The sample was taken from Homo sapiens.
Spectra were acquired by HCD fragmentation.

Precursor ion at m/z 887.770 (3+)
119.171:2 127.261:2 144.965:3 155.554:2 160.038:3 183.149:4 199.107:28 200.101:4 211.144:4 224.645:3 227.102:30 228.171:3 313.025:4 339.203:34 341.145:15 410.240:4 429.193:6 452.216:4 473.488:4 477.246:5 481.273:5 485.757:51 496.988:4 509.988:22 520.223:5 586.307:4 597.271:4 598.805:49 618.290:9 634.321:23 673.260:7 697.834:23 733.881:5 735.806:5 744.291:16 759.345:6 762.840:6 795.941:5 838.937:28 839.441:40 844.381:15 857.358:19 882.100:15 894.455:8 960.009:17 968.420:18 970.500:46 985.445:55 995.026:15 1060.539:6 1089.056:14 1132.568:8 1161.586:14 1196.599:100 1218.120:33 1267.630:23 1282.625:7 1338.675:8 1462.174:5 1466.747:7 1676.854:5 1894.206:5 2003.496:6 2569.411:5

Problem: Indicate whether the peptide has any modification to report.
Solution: No, nothing to report.

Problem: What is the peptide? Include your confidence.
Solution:
- PENGSGMALQPLQAAPEPGAQGQREK (very high, 99%)

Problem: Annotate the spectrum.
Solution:
- 1196.60: y11
- 985.45: b10
- 485.76: y9^2
- 598.81: y11^2
- 970.50: y9
- 839.44: y16^2 iso1
- 339.20: internal-LQP
- 1218.12: y24^2
- 227.10: b2
- 199.11: a2
- 838.94: y16^2
- 634.32: y12^2
- 1267.63: y12
- 968.42: b10-NH3
- 744.29: b8
- 341.15: b3
- 995.03: y19^2
- 882.10: precursor-NH3^3
- 1089.06: y21^2
- 1132.57: y22^2
- 894.46: y17-NH3^2
- 1338.68: y13
- 1282.63: y25^2
- 673.26: b7
- 1466.75: y14
- 1060.54: y20^2
- 1676.85: y16
- 481.27: internal-PLQAA
- 733.88: y14^2
- 477.25: y9-NH3^2
- 452.22: internal-PEPGA
- 211.14: internal-PL
- 183.15: internal-PL-CO
- 410.24: internal-ALQP
- 200.10: internal-QA

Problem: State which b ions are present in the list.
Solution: b2, b3, b7, b8 and b10.

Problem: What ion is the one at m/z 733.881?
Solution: The signal at m/z 733.881 corresponds to y14^2, namely the last 14 residues (QAAPEPGAQGQREK), charge 2+.

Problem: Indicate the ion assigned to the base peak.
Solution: The peak at m/z 1196.599 belongs to y11, i.e. the last 11 residues (PEPGAQGQREK), charge 1+.

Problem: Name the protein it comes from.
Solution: Zinc transporter ZIP5 (SLC39A5, Q6ZMH5), residues 332 to 357.